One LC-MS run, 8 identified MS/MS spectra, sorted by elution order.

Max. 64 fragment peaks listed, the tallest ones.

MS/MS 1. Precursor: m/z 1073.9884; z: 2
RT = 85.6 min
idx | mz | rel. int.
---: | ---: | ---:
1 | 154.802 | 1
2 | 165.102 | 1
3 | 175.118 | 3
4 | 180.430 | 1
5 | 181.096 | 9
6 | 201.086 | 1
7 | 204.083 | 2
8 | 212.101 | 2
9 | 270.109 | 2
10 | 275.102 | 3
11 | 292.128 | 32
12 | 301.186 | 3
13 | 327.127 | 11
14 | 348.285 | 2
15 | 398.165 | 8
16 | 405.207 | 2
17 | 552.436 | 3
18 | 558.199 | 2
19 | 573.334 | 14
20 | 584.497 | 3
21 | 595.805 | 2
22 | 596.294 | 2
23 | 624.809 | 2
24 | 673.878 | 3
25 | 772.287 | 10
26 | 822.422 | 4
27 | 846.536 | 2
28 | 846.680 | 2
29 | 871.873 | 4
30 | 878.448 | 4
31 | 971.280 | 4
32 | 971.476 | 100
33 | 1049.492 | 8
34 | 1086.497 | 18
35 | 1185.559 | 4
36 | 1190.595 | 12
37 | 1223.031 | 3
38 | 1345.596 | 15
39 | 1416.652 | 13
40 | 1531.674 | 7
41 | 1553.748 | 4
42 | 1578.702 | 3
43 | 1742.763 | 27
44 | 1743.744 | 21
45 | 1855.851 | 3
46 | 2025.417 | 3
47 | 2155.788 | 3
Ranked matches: {"YQIPNDAC[Carbamidomethyl]VDPGEDAEVVR": "99%"}
Elemental formula: C90H139N25O34S | Bonds covered: 10 of 18 | From protein: Guanine nucleotide-binding protein G(s) subunit alpha (MEDL_2858, A0A8S3PW16) | Taxon: Mytilus edulis
Ion assignments: 175.12 is y1; 201.09 is int AE; 212.10 is int PN; 270.11 is int DPG; 275.10 is b2-NH3; 292.13 is b2; 327.13 is int PND; 398.17 is int PNDA; 405.21 is b3; 558.20 is int PNDAC[Carbamidomethyl]; 573.33 is y5; 871.87 is y16++; 971.48 is y9; 1086.50 is y10; 1185.56 is y11; 1345.60 is y12; 1416.65 is y13; 1531.67 is y14; 1742.76 is y16; 1855.85 is y17

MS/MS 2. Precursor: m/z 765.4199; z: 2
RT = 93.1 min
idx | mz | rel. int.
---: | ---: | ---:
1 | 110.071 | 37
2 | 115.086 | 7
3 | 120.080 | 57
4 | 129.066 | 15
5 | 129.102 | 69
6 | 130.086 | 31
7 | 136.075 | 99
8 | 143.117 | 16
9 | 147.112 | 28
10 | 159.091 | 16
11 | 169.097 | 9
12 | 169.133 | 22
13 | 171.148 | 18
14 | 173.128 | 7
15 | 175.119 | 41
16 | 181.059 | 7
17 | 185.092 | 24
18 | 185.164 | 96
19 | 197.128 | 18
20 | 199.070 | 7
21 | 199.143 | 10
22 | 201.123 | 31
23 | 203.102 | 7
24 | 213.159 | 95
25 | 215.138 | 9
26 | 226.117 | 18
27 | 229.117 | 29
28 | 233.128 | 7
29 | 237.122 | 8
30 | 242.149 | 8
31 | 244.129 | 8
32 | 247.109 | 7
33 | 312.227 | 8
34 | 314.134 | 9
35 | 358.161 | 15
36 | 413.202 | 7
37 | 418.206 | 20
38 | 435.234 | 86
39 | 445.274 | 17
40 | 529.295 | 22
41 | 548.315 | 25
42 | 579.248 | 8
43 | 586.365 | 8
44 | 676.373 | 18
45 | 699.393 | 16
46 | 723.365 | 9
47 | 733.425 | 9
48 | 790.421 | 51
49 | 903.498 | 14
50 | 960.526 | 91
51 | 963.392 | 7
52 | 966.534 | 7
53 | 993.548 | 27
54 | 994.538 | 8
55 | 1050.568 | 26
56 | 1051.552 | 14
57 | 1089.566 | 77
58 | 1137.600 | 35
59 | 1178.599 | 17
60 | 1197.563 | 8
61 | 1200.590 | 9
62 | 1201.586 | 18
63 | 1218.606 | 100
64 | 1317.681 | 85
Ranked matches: {"LVVEEGLNQLPYR": "99%"}
Elemental formula: C69H112N18O21 | Bonds covered: 10 of 12 | From protein: Uracil phosphoribosyltransferase homolog (MEDL_53016, A0A8S3U589) | Taxon: Mytilus edulis
Ion assignments: 136.08 is Y immonium; 171.15 is int VV-CO; 175.12 is y1; 185.16 is a2; 199.14 is int VV; 201.12 is int VE-CO; 213.16 is b2; 229.12 is int VE; 242.15 is int QL; 312.23 is b3; 358.16 is int VEE; 418.21 is y3-NH3; 435.23 is y3; 548.32 is y4; 676.37 is y5; 790.42 is y6; 903.50 is y7; 960.53 is y8; 1089.57 is y9; 1200.59 is y10-H2O; 1201.59 is y10-NH3; 1218.61 is y10; 1317.68 is y11

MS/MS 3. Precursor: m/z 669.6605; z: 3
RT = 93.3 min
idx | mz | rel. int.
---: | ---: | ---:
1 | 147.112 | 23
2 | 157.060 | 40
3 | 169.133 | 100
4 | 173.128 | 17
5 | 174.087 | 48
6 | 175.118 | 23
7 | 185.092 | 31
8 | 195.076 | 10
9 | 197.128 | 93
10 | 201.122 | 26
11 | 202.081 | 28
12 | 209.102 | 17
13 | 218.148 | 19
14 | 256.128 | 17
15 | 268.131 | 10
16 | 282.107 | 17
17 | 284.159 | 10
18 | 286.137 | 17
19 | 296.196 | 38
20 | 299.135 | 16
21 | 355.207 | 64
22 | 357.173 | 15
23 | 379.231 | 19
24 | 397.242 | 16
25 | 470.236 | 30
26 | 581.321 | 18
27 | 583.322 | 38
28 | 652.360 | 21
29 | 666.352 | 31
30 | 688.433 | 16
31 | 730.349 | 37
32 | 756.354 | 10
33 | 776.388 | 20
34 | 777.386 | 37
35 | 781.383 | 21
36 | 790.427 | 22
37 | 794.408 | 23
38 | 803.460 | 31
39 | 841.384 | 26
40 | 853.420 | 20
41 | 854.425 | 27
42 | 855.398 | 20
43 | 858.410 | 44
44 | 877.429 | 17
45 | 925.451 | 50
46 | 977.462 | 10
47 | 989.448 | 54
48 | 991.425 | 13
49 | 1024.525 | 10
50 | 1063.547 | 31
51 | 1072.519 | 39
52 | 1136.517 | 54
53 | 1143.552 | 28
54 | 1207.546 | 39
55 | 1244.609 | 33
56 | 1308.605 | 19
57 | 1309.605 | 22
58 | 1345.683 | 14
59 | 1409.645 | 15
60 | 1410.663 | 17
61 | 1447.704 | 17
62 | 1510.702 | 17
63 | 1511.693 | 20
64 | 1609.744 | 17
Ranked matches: {"NSPVVTTTAFMQM[Oxidation]LDHAK": "99%"}
Elemental formula: C86H139N23O28S2 | Bonds covered: 16 of 17 | From protein: Guanylate cyclase (MEDL_20073, A0A8S3RGD5) | Taxon: Mytilus edulis
Ion assignments: 147.11 is y1; 174.09 is a2; 201.12 is y2-NH3; 202.08 is b2; 218.15 is y2; 282.11 is b3-NH3; 284.16 is int SPV; 296.20 is int PVV; 299.14 is b3; 355.21 is y3; 357.17 is y6-NH3++; 397.24 is int PVVT; 470.24 is y4; 583.32 is y5; 666.35 is y6-CH4SO; 730.35 is y6; 794.41 is y7-CH4SO; 841.38 is y7-NH3; 854.43 is b9-NH3; 858.41 is y7; 925.45 is y8-CH4SO; 989.45 is y8; 1072.52 is y9-CH4SO; 1136.52 is y9; 1143.55 is y10-CH4SO; 1207.55 is y10; 1244.61 is y11-CH4SO; 1308.61 is y11; 1309.61 is y11 isotope; 1409.65 is y12; 1510.70 is y13; 1511.69 is y13 isotope; 1609.74 is y14

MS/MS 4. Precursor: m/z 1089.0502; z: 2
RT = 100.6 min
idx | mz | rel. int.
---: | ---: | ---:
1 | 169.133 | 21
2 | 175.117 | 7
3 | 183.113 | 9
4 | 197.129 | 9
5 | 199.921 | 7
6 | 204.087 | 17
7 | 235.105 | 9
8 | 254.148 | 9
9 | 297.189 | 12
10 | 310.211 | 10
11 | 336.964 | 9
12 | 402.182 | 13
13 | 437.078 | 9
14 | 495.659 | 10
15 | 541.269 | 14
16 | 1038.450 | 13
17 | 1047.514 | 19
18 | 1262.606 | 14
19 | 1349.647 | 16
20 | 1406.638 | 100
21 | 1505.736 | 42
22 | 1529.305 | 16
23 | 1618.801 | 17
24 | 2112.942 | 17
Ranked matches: {"SFAGPVLVGSSQGGMNIEEVAK": "90%"}
Elemental formula: C94H153N25O32S | Bonds covered: 7 of 21
Ion assignments: 169.13 is int PV-CO; 197.13 is int PV; 235.11 is b2; 254.15 is int GPV; 310.21 is int PVL; 541.27 is b6-H2O; 1047.51 is y10; 1262.61 is y12; 1349.65 is y13; 1406.64 is y14; 1505.74 is y15; 1618.80 is y16

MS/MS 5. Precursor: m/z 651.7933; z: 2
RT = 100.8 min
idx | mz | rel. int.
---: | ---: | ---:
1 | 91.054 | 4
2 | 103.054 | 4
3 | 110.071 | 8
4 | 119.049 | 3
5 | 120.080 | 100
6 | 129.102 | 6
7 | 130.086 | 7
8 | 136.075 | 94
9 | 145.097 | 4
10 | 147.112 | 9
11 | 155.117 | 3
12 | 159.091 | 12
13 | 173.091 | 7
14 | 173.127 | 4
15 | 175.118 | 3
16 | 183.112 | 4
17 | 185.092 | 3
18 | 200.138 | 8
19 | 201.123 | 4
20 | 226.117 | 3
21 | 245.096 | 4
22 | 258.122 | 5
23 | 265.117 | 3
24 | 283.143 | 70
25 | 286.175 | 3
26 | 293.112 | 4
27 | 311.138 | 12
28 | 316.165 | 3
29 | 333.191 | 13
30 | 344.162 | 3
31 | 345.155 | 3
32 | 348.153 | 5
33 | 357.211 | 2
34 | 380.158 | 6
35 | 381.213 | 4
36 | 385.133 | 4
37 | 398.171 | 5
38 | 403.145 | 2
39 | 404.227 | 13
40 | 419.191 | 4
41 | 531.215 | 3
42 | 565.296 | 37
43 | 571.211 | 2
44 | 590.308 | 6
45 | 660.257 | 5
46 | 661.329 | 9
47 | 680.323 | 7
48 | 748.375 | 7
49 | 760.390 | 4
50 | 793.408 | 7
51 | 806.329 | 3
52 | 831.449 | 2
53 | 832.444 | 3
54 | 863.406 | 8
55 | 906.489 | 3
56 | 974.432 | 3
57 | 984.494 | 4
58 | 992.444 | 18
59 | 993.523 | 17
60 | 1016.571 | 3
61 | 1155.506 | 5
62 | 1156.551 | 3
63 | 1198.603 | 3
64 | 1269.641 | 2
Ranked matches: {"FYEDSAWAWK": "99%"}
Elemental formula: C64H79N13O17 | Bonds covered: 8 of 9 | From protein: CD109 (MEDL_2887, A0A8S3PUP2) | Taxon: Mytilus edulis
Ion assignments: 120.08 is F immonium; 129.10 is y1-H2O; 130.09 is y1-NH3; 136.08 is Y immonium; 147.11 is y1; 159.09 is W immonium; 258.12 is int AW; 265.12 is int YE-CO; 283.14 is a2; 293.11 is int YE; 311.14 is b2; 316.17 is y2-NH3; 333.19 is y2; 345.16 is int SAW; 403.15 is int EDSA; 404.23 is y3; 590.31 is y4; 748.38 is y6; 863.41 is y7; 974.43 is y8-H2O; 992.44 is y8; 1155.51 is y9
Apparently also in the isolation window: FYSLLDPSYAK (2+, m/z 652.33): 381.21 is y3; 398.17 is b3; 565.30 is y5; 680.32 is y6; 793.41 is y7; 906.49 is y8; 993.52 is y9

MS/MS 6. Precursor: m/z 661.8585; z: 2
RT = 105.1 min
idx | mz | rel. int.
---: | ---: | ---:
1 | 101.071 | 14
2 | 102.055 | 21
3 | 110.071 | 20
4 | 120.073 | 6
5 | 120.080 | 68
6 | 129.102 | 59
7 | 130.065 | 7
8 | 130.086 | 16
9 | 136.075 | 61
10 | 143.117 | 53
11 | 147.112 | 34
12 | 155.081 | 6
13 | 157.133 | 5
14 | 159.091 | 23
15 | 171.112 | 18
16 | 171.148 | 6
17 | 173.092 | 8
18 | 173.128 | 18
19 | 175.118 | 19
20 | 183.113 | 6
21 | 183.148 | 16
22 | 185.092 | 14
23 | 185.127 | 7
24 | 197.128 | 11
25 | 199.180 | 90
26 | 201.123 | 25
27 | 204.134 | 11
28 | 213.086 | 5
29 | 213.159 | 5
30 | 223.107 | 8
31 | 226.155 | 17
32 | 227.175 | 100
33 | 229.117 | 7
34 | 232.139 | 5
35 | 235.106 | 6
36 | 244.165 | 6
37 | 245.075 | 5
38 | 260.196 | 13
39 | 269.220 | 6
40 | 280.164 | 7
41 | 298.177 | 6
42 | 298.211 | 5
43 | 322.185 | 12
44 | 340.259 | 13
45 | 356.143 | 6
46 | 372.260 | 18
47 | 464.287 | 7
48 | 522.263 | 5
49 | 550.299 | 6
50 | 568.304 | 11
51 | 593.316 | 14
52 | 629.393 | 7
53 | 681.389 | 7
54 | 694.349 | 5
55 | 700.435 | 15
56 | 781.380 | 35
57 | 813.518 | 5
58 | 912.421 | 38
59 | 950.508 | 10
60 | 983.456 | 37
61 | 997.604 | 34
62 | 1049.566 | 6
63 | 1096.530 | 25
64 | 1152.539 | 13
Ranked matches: {"LLLAMSTAAEFR": "99%"}
Elemental formula: C59H99N15O17S | Bonds covered: 8 of 11
Ion assignments: 102.06 is E immonium; 120.08 is F immonium; 175.12 is y1; 199.18 is a2; 227.18 is b2; 298.21 is int LLA; 322.19 is y2; 340.26 is b3; 522.26 is y4; 694.35 is y6; 781.38 is y7; 912.42 is y8; 983.46 is y9; 1096.53 is y10

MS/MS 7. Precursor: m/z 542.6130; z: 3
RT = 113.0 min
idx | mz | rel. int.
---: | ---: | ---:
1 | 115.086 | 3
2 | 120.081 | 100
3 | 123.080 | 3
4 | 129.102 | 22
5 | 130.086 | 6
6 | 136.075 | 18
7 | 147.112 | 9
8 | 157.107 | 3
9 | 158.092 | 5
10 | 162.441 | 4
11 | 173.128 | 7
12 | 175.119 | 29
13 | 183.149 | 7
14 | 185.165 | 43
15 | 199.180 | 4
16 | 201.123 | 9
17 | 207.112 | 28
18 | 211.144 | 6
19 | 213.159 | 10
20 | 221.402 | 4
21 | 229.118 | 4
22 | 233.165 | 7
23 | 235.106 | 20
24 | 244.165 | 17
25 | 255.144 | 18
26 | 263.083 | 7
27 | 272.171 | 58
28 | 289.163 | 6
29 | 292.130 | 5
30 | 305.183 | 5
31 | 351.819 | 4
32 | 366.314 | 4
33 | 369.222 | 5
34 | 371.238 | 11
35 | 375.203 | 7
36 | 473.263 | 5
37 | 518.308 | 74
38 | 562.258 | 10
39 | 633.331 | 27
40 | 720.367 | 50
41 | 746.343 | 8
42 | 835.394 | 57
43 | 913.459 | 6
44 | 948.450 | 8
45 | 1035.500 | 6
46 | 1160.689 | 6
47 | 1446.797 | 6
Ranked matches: {"VISFGSSLDSDFVPR": "99%"}
Elemental formula: C73H112N18O24 | Bonds covered: 9 of 14 | From protein: HLCS (MEDL_61781, A0A8S3V5V8) | Taxon: Mytilus edulis
Ion assignments: 120.08 is F immonium; 157.11 is y1-H2O; 158.09 is y1-NH3; 173.13 is int IS-CO; 175.12 is y1; 185.17 is a2; 201.12 is int IS; 207.11 is int SF-CO; 213.16 is b2; 229.12 is int LD; 235.11 is int SF; 255.14 is y2-NH3; 272.17 is y2; 292.13 is int SFG; 371.24 is y3; 518.31 is y4; 633.33 is y5; 720.37 is y6; 835.39 is y7; 1035.50 is y9

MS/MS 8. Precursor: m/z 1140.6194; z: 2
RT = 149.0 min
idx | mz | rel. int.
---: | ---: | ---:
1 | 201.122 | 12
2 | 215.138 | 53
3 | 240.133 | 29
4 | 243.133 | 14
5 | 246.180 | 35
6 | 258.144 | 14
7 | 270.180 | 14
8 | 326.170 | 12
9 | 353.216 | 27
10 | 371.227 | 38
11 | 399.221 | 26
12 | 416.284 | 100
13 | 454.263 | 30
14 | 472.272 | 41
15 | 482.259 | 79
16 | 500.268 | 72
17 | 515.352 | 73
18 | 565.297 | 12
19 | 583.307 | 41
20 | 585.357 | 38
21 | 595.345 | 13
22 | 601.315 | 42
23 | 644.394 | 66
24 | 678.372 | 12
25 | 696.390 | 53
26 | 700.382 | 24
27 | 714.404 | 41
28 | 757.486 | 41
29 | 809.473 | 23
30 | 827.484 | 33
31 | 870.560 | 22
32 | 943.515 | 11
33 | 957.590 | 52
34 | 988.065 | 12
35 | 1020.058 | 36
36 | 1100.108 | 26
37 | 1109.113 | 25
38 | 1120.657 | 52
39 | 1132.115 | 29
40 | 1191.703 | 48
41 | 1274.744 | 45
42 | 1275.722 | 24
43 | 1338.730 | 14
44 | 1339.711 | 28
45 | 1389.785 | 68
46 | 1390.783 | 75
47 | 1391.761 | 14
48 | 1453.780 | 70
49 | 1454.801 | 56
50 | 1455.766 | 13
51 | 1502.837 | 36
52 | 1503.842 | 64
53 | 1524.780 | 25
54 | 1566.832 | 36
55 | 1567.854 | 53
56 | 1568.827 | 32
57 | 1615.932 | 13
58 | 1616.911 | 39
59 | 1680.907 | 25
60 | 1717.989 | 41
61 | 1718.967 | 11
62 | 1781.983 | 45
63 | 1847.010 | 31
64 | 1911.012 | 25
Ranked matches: {"EIKETLIDM[Oxidation]AYSLIEVGLVK": "99%"}
Elemental formula: C103H174N22O33S | Bonds covered: 16 of 19 | From protein: NAD-dependent epimerase/dehydratase domain-containing protein (MEDL_32712, A0A8S3SEA7) | Taxon: Mytilus edulis
Ion assignments: 201.12 is int SL; 215.14 is a2; 240.13 is int KE-H2O; 243.13 is b2; 246.18 is y2; 258.14 is int KE; 270.18 is int VGL; 353.22 is b3-H2O; 371.23 is b3; 399.22 is int IEVG; 416.28 is y4; 472.27 is a4; 482.26 is b4-H2O; 500.27 is b4; 515.35 is y5; 583.31 is b5-H2O; 601.32 is b5; 644.39 is y6; 696.39 is b6-H2O; 714.40 is b6; 757.49 is y7; 809.47 is b7-H2O; 827.48 is b7; 870.56 is y8; 957.59 is y9; 1120.66 is y10; 1132.12 is prec-NH3++; 1191.70 is y11; 1338.73 is y12; 1502.84 is y14-CH4SO; 1503.84 is y14-CH4SO isotope; 1566.83 is y14; 1615.93 is y15-CH4SO

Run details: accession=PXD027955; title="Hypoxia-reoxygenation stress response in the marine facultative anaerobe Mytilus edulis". Sample source (organism): Mytilus edulis. Recorded for this sample: material: digestive gland mitochondria; extract: phosphoprotein enrichment; treatment: normoxic control. Cleavage enzyme: trypsin. Mass spectrometer used: Q Exactive.